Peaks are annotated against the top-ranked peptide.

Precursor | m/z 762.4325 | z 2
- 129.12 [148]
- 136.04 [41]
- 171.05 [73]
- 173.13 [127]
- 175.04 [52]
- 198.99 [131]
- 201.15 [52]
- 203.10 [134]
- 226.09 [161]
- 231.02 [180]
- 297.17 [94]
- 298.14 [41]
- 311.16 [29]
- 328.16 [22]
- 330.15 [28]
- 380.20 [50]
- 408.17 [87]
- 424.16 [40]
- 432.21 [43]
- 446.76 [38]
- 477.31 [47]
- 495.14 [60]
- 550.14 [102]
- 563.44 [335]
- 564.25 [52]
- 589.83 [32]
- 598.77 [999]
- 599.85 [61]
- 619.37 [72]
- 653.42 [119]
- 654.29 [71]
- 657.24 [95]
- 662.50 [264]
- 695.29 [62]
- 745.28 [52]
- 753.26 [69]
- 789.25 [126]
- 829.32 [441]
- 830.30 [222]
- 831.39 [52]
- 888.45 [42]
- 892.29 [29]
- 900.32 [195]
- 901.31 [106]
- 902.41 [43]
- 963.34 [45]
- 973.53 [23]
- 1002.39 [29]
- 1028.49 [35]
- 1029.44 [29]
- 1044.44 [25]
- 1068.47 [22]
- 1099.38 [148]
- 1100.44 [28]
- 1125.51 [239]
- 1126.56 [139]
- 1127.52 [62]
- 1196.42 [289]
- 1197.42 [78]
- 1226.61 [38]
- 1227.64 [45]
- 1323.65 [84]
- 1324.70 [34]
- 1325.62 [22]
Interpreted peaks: y(1) (175.04), y(7) (829.32), y(8) (900.32), y(9) (1028.49), y(10) (1125.51), y(10)++ (563.44), y(11) (1226.61), y(12) (1323.65), y(12)++ (662.50), b(2) (201.15), b(7) (695.29), y(12)-H2O++ (653.42), a(2) (173.13), imm Y (136.04), y(7) iso1 (830.30), y(8) iso1 (901.31), y(9) iso1 (1029.44), y(10) iso1 (1126.56), y(12) iso1 (1324.70)
Ranking: {"SLPTPKAPSPPLYR": 0.99}
Formula: C71H114N18O19
Monoisotopic mass: 1522.8508 Da
Matched intensity: 39%
Bonds covered: 7 of 13

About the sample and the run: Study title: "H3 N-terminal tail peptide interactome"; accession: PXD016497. Sample organism: Xenopus laevis. Streptavidin beads carrying biotinylated H3.3 tail peptides incubated with interphase or mitotic egg extracts, washed, on-bead trypsin/LysC digestion, C18 StageTip desalting; RSLCnano nanoLC coupled to an Orbitrap Fusion Tribrid; Sequest HF search (Proteome Discoverer). Sample conditions: material: egg extract; extract: biotinylated H3.3 N-terminal tail peptide pull-down, streptavidin beads. Digestion was done with trypsin. Fragmentation was carried out by HCD. The fragment scans are low resolution (about ±0.5 m/z).